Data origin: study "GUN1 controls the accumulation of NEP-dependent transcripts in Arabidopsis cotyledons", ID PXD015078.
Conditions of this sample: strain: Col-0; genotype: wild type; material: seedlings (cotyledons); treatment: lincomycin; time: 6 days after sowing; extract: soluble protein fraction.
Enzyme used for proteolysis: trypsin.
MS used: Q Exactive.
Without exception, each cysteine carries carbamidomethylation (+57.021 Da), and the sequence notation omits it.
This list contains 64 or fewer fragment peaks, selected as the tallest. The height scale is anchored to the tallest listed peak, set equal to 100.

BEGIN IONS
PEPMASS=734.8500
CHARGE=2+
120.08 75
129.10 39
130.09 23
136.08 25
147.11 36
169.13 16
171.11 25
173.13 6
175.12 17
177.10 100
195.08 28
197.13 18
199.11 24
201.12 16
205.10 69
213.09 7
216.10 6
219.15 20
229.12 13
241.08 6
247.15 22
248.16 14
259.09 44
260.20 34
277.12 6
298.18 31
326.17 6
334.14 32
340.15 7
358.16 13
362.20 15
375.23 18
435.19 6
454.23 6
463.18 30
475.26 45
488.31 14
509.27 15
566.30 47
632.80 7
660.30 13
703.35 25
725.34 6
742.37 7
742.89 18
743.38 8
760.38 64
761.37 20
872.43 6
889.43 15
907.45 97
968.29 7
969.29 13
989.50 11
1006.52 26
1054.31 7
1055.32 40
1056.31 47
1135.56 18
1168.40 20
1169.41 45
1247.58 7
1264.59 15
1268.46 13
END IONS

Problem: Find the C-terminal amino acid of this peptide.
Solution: Residue: lysine (K).

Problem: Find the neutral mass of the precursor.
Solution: Taking the proton mass 1.00728 off the m/z and then multiplying by 2 gives 1467.685 Da.

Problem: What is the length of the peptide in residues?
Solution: Residues: 13.

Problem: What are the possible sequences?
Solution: GFEEVFGHGFNTK
Match confidence: almost certain, 99%

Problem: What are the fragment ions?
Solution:
120.08,imm(F)
129.10,y1-H2O+
130.09,y1-NH3+
147.11,y1+
177.10,a2+
201.12,int. EV-CO
205.10,b2+
216.10,int. NT
219.15,int. VF-CO
229.12,int. EV
241.08,int. EE-H2O
247.15,int. VF
248.16,y2+
259.09,int. EE
277.12,int. FE
334.14,b3+
340.15,int. EEV-H2O
358.16,int. EEV
362.20,y3+
435.19,a4+
454.23,y8++
463.18,b4+
509.27,y4+
566.30,y5+
632.80,y11++
703.35,y6+
742.37,y7-H2O+
760.38,y7+
889.43,y8-H2O+
907.45,y8+
989.50,y9-NH3+
1006.52,y9+
1135.56,y10+
1247.58,y11-NH3+
1264.59,y11+

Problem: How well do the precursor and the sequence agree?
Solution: Error in ppm: +4.9 (calculated m/z 734.8464).

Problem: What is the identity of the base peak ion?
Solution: m/z 177.10: a2+, the first 2 residues (GF), charge 1+, minus CO.